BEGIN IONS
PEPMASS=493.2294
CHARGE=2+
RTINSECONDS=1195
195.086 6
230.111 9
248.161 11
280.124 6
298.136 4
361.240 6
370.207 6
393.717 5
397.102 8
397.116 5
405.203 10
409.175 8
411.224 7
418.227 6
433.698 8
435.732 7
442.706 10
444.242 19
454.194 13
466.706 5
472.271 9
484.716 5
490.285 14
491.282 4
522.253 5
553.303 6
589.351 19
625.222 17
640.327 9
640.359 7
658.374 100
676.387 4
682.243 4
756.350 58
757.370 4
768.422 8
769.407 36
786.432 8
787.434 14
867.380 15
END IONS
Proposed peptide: TQS[Phospho]VEITK
Match confidence: 0.99
Modifications: phosphorylation on S3; Formula: C38H69N10O18P; Calculated monoisotopic mass: 984.4529 Da; Precursor error: -8.8 ppm; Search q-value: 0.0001; From protein: CD2-associated protein (CD2AP, Q9Y5K6); Protein positions: 254-261; Neutral mass: 984.444 Da; Residues the ladder does not order: T7-K8
Fragment ions:
248.161: y2
361.240: y3
490.285: y4
589.351: y5
756.350: y6
442.706: y7(2+)
230.111: b2
397.116: b3
625.222: b5
472.271: y4-H2O
658.374: y6-H3PO4
786.432: y7-H3PO4
867.380: y7-NH3
393.717: y7-H3PO4(2+)
433.698: y7-H2O(2+)
640.327: b6-H3PO4
444.242: prec-H3PO4(2+)
484.716: prec-NH3(2+)

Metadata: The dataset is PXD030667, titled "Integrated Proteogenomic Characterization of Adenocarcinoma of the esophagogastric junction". Organism of origin: Homo sapiens. Enzymatic digestion was performed using trypsin. Analysis was carried out on autoflex.